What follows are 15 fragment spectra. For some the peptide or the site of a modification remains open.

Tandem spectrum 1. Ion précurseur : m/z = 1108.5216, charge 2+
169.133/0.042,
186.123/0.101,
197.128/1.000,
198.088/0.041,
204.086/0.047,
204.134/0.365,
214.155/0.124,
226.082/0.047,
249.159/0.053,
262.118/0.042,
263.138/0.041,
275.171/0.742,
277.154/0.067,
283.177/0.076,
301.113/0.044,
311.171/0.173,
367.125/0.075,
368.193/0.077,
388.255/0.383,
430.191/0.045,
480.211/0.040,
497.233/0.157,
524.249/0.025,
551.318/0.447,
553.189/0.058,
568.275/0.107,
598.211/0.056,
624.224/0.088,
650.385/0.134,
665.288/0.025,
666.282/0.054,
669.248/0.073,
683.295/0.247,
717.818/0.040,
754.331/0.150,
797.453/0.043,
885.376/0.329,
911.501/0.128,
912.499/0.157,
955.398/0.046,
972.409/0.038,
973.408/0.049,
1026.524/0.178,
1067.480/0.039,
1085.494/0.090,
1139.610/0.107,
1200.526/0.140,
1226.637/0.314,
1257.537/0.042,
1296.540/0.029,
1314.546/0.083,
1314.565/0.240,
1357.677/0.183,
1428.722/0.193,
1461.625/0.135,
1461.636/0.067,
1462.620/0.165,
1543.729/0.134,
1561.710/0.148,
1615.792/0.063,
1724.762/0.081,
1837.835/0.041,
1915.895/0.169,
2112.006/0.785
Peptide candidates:
* TDLMGFGYSLPDQNKGNNGGK as its M+3 isotope - 0.35
Marked peaks: 186.123 [y2-18], 204.134 [y2], 665.288 [b6], 885.376 [b8], 972.409 [b9], 973.408 [b9 M+1], 1067.480 [b10-18], 1085.494 [b10], 1724.762 [b16], 2112.006 [y20]

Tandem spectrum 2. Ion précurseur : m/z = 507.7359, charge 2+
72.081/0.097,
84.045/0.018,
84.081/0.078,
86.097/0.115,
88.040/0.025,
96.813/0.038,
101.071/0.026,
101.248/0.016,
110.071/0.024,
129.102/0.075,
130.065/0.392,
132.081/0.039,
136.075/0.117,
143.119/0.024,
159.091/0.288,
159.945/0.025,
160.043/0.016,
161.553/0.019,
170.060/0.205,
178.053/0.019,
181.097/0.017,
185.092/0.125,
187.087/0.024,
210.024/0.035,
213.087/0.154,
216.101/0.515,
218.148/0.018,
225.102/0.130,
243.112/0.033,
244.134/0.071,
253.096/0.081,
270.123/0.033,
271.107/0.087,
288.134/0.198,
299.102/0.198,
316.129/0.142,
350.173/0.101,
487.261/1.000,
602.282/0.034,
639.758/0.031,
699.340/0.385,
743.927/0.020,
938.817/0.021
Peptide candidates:
* WEPDPQRS - 0.60
Marked peaks: 84.045 [imm. E-18], 88.040 [y1-18], 101.071 [imm. Q], 159.091 [imm. W], 185.092 [int(PD-28)], 213.087 [int(PD)], 244.134 [y4^2], 288.134 [a2], 316.129 [b2], 350.173 [y6^2], 487.261 [y4], 602.282 [y5], 699.340 [y6]

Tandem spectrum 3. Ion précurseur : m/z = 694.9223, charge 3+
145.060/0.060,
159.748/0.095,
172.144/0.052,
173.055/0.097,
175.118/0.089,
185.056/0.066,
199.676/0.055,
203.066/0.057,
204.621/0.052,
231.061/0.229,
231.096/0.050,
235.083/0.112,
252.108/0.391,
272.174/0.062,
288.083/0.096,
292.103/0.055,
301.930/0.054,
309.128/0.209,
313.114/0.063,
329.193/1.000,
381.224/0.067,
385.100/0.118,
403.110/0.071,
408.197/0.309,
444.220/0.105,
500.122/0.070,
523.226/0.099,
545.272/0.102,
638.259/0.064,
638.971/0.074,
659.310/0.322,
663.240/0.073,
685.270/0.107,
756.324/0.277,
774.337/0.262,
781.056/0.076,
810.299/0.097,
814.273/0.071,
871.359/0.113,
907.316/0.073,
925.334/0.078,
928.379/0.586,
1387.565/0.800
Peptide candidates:
* NHGVDDDGDDDGD[Dehydrated]DGGTDGPR - 0.65
* NHGVDDDGDDDGDD[Dehydrated]GGTDGPR - 0.20
Marked peaks, taking the likeliest candidate: 145.060 [int(DG-28)], 173.055 [int(DG)], 175.118 [y1], 203.066 [int(DD-28)], 231.061 [int(DD)], 235.083 [b2-17], 252.108 [b2], 272.174 [y2], 288.083 [int(DDG)], 292.103 [b3-17], 309.128 [b3], 329.193 [y3], 385.100 [int(DDGD[Dehydrated])], 403.110 [int(DDDG)], 408.197 [b4], 444.220 [y4], 523.226 [b5], 545.272 [y5], 638.259 [b6], 659.310 [y7], 756.324 [y8-18], 774.337 [y8], 810.299 [b8], 871.359 [y9], 907.316 [b9-18], 925.334 [b9], 928.379 [y10]

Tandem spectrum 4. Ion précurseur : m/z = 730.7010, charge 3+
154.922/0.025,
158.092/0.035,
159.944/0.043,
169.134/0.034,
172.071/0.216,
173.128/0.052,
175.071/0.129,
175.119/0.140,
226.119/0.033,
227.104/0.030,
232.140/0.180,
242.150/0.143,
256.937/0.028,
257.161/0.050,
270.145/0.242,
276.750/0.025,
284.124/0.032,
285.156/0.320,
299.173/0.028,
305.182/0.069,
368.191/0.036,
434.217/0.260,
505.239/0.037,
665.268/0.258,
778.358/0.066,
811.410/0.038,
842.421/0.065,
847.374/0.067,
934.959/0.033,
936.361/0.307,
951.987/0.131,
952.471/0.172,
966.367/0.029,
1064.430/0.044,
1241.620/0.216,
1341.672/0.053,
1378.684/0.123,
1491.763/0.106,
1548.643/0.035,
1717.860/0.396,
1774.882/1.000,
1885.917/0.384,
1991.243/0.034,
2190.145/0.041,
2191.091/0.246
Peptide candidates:
* SSLQGPELHGWRPPVDC[Carbamidomethyl]VR - 0.99
Marked peaks: 158.092 [y1-17], 175.071 [b2], 175.119 [y1], 227.104 [int(PE)], 242.150 [int(LQ)], 257.161 [y2-17], 270.145 [b3-18], 284.124 [int(GPE)], 299.173 [int(LQG)], 434.217 [y3], 842.421 [y7], 1241.620 [y10], 1378.684 [y11], 1491.763 [y12], 1717.860 [y14], 1774.882 [y15], 1885.917 [y16-17]

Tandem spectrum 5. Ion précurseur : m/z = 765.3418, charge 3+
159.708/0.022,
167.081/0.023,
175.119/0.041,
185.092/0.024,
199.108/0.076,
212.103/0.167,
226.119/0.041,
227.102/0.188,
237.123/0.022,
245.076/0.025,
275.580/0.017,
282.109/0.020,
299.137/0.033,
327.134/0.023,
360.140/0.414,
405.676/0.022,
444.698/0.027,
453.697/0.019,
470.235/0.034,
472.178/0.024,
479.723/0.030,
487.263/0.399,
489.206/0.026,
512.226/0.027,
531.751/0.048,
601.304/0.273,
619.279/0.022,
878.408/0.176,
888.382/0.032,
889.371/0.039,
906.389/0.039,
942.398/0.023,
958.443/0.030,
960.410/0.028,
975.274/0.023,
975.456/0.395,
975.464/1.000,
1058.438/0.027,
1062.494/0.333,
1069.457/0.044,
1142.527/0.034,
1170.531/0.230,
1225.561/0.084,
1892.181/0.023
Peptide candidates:
* FN[Deamidated]KNNEGTYYSPNYNPQSR - 0.35
* FNKNN[Deamidated]EGTYYSPNYNPQSR - 0.35
* FNKN[Deamidated]NEGTYYSPNYNPQSR - 0.30
Marked peaks, taking the likeliest candidate: 167.081 [int(SP-18)], 175.119 [y1], 185.092 [int(SP)], 212.103 [int(PN)], 226.119 [int(PQ)], 299.137 [int(SPN)], 327.134 [int(YY)], 444.698 [b8-18^2], 453.697 [b8^2], 470.235 [y4-17], 479.723 [y8-17^2], 487.263 [y4], 489.206 [int(PNYN)], 531.751 [y9^2], 601.304 [y5], 619.279 [b5], 878.408 [y7], 888.382 [b8-18], 889.371 [b8-17], 906.389 [b8], 958.443 [y8-17], 975.464 [y8], 1062.494 [y9], 1069.457 [b9], 1225.561 [y10]

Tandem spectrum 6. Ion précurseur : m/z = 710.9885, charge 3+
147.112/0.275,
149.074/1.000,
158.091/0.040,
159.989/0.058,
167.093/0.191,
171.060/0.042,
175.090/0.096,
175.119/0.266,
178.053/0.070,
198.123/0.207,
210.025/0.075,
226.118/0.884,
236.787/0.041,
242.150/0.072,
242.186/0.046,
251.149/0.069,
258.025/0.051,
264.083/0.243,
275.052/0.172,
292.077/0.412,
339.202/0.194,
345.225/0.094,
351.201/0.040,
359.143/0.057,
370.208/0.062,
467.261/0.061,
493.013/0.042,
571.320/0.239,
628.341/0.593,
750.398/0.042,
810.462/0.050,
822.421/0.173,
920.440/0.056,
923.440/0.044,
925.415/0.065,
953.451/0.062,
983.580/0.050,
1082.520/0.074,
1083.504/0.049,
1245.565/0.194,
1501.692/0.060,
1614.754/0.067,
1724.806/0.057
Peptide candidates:
* MC[Carbamidomethyl]PQLQQYEMH[Carbamidomethyl]GPEGLR - 0.75
Marked peaks: 158.091 [y1-17], 175.119 [y1], 264.083 [a2], 292.077 [b2], 339.202 [int(PQL)], 345.225 [y3], 370.208 [int(QLQ)], 467.261 [int(PQLQ)], 571.320 [y5], 628.341 [y6], 822.421 [y7], 920.440 [y15^2], 953.451 [y8], 1245.565 [y10], 1501.692 [y12], 1614.754 [y13], 1724.806 [y14-18]

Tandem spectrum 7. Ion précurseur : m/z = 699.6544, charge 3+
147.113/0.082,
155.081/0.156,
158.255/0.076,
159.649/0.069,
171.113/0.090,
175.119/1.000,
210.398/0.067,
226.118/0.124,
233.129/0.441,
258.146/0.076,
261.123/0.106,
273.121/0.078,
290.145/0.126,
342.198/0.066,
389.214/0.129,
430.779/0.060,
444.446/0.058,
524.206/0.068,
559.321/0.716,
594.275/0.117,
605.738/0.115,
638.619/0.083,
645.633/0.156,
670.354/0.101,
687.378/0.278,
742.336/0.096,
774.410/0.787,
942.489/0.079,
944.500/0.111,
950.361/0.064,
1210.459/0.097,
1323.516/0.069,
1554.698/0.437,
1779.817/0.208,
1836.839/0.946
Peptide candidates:
* YPGPQAEGDSEGLSQGLVDR and a sodium ion in place of a proton (+21.982 Da), position not fixed by the fragments - 0.90
Marked peaks: 155.081 [int(PG)], 171.113 [int(GL)], 175.119 [y1], 226.118 [int(PQ)], 233.129 [a2], 258.146 [int(GLS)], 261.123 [b2], 273.121 [y2-17], 290.145 [y2], 389.214 [y3], 559.321 [y5], 670.354 [y6-17], 687.378 [y6], 742.336 [y14^2], 774.410 [y7], 1210.459 [b12], 1554.698 [y15], 1779.817 [y17], 1836.839 [y18]

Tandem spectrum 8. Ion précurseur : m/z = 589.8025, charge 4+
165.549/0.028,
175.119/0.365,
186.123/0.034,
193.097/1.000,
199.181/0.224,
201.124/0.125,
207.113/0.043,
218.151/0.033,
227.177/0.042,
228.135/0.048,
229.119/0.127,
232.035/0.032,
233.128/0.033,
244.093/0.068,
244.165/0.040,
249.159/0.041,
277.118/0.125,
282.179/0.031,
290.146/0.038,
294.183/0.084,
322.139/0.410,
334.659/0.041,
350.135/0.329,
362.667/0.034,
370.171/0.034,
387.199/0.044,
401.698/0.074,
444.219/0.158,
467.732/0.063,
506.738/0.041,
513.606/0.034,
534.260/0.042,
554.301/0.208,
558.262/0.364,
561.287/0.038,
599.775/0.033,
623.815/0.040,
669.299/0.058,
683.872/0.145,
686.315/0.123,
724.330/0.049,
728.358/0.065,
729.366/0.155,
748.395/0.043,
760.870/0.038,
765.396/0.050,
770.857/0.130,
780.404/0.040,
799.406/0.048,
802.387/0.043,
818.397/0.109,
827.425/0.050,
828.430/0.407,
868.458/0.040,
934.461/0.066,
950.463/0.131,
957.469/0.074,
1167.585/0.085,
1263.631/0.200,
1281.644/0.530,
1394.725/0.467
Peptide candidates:
* [Carbamidomethyl]-KLISVDTEHSNIYLQNGPDR - 0.70
Marked peaks: 175.119 [y1], 186.123 [b1], 282.179 [b2-17], 290.146 [y2], 334.659 [y6-18^2], 370.171 [y3-17], 387.199 [y3], 444.219 [y4], 558.262 [y5], 669.299 [y6-17], 686.315 [y6], 799.406 [y7], 827.425 [b14-17^2], 1263.631 [b11-18], 1281.644 [b11], 1394.725 [b12]

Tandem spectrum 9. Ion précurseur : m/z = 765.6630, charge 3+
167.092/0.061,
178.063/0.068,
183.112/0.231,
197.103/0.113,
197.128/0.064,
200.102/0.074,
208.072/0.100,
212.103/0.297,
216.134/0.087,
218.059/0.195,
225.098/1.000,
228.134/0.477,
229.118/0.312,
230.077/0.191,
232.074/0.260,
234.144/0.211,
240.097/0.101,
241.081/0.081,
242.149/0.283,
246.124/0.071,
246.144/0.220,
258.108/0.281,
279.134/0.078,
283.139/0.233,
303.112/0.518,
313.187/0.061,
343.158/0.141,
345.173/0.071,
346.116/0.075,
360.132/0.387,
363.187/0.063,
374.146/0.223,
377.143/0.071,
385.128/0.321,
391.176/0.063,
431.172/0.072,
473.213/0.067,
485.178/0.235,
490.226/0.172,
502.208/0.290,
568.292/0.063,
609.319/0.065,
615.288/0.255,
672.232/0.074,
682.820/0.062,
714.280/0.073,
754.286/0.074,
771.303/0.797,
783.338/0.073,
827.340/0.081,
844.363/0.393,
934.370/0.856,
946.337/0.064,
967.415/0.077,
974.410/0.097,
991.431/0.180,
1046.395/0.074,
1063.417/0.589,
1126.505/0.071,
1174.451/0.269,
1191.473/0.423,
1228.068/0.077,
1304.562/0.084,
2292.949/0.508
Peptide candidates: not identified

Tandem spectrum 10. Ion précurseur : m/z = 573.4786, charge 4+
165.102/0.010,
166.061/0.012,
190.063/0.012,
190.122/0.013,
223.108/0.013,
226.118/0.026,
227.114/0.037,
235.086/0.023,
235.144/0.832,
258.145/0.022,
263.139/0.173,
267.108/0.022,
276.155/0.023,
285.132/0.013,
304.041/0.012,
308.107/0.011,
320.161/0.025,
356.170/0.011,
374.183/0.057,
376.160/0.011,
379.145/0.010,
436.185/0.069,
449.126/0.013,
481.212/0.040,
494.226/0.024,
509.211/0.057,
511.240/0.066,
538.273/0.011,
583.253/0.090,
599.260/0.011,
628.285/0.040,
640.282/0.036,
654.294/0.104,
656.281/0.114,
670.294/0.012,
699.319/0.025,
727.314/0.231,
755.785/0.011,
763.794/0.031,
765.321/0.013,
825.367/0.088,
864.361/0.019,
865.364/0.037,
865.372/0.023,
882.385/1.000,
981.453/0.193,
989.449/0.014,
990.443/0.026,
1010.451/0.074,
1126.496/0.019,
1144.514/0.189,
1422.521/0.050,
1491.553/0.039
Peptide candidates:
* RSSSGSTDSEESTDSEEEDGAK as its M+1 isotope - 0.55
Marked peaks: 227.114 [b2-17], 258.145 [y3-17], 656.281 [b13^2], 864.361 [y8], 865.364 [b9]

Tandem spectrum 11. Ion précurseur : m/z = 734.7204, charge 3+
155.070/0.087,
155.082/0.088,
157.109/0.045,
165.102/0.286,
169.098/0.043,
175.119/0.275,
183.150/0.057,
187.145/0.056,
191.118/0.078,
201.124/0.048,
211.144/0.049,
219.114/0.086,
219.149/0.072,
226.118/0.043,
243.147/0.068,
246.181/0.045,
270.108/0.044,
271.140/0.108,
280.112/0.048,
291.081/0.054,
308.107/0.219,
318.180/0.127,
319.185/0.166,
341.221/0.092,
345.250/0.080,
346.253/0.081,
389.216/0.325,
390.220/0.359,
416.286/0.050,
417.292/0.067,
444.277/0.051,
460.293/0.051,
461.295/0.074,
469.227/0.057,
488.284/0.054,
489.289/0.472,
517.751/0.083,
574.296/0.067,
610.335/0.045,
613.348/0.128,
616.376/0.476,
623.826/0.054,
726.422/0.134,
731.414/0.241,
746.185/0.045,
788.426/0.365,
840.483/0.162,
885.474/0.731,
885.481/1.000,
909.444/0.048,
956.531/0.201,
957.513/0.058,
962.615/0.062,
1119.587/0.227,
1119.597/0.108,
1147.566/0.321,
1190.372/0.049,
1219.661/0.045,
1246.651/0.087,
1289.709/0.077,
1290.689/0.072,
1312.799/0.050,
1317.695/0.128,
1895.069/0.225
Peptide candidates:
* FC[Carbamidomethyl]GTFRPAPLVAPGN[Deamidated]QVTLR - 0.95
Marked peaks: 155.082 [int(PG)], 157.109 [y1-18], 169.098 [int(PA)], 175.119 [y1], 183.150 [int(PL-28)], 201.124 [int(VT)], 211.144 [int(PL)], 226.118 [int(APG)], 270.108 [int(PGN[Deamidated])], 280.112 [a2], 308.107 [b2], 469.227 [b8^2], 517.751 [b9^2], 574.296 [b10^2], 613.348 [y17^3], 616.376 [y5], 623.826 [b11^2], 731.414 [y6], 788.426 [y7], 885.481 [y8], 956.531 [y9], 1119.587 [a10], 1147.566 [b10], 1246.651 [b11], 1317.695 [b12], 1895.069 [y18]

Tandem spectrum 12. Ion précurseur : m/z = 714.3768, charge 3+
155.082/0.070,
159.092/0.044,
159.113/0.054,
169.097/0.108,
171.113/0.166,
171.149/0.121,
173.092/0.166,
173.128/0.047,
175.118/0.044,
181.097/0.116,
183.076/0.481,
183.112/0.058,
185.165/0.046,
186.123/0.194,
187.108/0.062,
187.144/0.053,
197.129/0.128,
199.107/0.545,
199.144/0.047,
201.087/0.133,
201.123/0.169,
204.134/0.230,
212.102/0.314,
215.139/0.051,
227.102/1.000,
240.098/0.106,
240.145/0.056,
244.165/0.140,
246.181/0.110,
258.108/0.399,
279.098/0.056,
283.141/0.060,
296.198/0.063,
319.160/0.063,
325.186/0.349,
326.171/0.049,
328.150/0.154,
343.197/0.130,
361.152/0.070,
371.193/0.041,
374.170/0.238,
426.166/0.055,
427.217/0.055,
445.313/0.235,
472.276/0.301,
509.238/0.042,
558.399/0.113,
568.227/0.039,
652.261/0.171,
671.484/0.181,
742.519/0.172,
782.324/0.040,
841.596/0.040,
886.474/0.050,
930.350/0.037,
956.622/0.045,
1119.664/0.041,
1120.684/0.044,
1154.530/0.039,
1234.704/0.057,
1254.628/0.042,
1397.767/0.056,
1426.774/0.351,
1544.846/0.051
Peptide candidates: no confident match

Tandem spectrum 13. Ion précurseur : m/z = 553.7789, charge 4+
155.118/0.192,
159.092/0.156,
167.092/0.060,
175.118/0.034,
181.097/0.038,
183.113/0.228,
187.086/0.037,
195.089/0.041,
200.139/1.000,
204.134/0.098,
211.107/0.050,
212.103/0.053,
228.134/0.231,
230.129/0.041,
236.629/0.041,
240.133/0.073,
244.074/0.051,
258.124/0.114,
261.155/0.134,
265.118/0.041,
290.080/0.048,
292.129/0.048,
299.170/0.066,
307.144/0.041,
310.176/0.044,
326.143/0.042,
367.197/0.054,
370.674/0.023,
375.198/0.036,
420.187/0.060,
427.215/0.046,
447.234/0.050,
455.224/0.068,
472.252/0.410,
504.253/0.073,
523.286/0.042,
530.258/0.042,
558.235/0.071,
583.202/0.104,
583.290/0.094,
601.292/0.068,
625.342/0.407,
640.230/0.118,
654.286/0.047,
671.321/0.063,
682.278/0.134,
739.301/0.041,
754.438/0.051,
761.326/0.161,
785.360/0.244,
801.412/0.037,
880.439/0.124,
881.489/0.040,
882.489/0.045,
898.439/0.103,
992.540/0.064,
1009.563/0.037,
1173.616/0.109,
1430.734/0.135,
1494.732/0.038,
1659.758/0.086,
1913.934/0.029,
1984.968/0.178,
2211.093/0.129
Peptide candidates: unidentified

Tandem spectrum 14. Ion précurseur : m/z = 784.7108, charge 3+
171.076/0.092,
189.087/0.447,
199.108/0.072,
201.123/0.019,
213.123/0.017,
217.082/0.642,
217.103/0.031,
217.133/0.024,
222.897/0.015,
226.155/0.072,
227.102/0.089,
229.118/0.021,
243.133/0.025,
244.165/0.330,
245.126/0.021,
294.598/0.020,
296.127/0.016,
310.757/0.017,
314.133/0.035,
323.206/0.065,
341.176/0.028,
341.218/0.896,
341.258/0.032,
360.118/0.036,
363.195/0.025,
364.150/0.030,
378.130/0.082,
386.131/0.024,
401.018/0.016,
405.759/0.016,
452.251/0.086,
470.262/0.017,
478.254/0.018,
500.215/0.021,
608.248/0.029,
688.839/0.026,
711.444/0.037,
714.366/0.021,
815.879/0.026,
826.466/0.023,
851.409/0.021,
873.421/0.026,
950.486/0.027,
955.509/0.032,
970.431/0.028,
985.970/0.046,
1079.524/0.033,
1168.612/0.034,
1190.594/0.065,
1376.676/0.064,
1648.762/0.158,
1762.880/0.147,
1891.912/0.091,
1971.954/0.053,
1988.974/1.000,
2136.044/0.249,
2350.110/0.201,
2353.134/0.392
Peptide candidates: unassigned

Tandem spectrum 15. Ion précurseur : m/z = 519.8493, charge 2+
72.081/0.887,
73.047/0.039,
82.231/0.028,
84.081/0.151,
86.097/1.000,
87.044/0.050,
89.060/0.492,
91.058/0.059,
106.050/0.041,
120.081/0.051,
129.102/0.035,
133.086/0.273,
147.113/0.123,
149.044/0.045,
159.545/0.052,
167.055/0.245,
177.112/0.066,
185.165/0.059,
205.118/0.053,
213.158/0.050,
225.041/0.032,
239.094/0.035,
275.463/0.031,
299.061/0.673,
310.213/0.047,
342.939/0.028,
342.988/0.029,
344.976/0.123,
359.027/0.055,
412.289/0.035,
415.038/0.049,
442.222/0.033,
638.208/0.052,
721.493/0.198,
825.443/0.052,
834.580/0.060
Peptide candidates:
* KAVIPLVIVS - 0.55
Marked peaks: 72.081 [imm. V], 84.081 [imm. K-17], 86.097 [imm. L/I], 106.050 [y1], 185.165 [int(VI-28)], 205.118 [y2], 213.158 [int(VI)], 310.213 [int(VIP)], 412.289 [b4], 721.493 [b7], 834.580 [b8]

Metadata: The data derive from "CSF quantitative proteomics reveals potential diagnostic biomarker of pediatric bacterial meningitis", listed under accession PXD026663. Species of origin: Homo sapiens. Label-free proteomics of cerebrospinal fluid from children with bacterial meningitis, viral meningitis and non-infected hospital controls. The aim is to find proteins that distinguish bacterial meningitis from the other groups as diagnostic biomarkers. Cleavage enzyme: trypsin. MS instrument: Q Exactive. Multiply charged fragments may be listed at their singly charged m/z, since the data were charge-deconvoluted.